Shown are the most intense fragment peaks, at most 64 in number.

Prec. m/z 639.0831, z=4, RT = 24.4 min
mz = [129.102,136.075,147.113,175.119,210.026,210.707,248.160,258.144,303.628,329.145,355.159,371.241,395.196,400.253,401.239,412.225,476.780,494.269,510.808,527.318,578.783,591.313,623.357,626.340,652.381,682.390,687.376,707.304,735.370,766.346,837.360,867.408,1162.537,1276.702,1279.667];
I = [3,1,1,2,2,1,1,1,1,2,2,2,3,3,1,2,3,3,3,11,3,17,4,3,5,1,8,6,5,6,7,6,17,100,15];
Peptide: GKITPEINAHLAQQM(+15.99)SNLPVM(+15.99)TK
Reliability: 90%
PTMs: oxidation on M15 and oxidation on M21 | Monoisotopic mass: 2552.3091 Da | Precursor error: -2.3 ppm | Intensity explained: 30% | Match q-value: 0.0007 | Source protein: ATP synthase subunit alpha (atpA, Q96550) | Taxon: Chlamydomonas reinhardtii | Neutral mass: 2552.303 Da | Order not shown by the fragments: G1-T4, P5-E6, I7-A12, Q14-L18
Explained peaks: 129.102 y1-H2O, 147.113 y1, 248.160 y2, 395.196 y3, 400.253 b4, 494.269 y4, 527.318 y5-CH4SO, 591.313 y5, 623.357 b12++, 626.340 b6, 687.376 b13++, 1162.537 y10-H2O

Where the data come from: This one is from Chlamydomonas reinhardtii. Experimental condition: material: cells, membrane-enriched pellet; treatment: UV-B; time: 16 h; medium: High Salt Medium. The enzyme used for digestion was trypsin. Spectrometer: Q Exactive HF.